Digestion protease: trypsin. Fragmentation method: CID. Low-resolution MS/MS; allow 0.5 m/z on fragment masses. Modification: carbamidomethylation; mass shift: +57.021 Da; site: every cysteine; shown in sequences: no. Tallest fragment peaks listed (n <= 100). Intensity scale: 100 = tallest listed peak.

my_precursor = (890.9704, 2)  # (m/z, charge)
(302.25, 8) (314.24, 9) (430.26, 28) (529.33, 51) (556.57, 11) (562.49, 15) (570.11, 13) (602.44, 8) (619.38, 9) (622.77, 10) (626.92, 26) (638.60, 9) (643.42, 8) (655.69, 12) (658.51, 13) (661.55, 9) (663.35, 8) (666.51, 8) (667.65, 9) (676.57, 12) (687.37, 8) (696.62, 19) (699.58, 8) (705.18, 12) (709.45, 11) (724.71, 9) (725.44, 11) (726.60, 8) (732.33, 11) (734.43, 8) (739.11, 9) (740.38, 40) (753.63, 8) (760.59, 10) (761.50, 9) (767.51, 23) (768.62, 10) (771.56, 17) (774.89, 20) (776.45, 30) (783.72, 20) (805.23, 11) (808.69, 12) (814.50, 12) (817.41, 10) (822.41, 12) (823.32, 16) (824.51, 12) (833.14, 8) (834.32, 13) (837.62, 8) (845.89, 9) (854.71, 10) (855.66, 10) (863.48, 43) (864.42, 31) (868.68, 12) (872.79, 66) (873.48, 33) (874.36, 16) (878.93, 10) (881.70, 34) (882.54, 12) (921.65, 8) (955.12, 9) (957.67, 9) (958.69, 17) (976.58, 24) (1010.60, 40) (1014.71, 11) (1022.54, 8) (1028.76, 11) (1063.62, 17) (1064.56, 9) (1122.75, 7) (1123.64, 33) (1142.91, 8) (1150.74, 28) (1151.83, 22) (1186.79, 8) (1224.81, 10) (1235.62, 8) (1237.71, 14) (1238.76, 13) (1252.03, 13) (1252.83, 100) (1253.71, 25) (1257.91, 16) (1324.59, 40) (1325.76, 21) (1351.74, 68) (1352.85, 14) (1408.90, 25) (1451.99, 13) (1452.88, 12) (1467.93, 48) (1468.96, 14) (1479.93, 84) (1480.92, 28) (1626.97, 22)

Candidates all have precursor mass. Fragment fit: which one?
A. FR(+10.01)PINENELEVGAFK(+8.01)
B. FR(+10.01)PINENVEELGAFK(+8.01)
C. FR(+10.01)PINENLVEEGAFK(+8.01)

A. b and y ions matched in the spectrum: 26 for A, 20 for B and 18 for C.

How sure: confident, 99%
Peak labels: 302.25 = y2 | 314.24 = b2 | 430.26 = y4 | 529.33 = y5 | 638.60 = b5 | 658.51 = y6 | 734.43 = y13^2 | 740.38 = b13^2 | 767.51 = b6 | 768.62 = b6 isotope | 771.56 = y7 | 863.48 = b7-18 | 881.70 = b7 | 882.54 = b7 isotope | 1010.60 = b8 | 1014.71 = y9 | 1123.64 = b9 | 1235.62 = b10-17 | 1252.83 = b10 | 1253.71 = b10 isotope | 1257.91 = y11 | 1351.74 = b11 | 1352.85 = b11 isotope | 1408.90 = b12 | 1467.93 = y13 | 1468.96 = y13 isotope | 1479.93 = b13 | 1480.92 = b13 isotope | 1626.97 = b14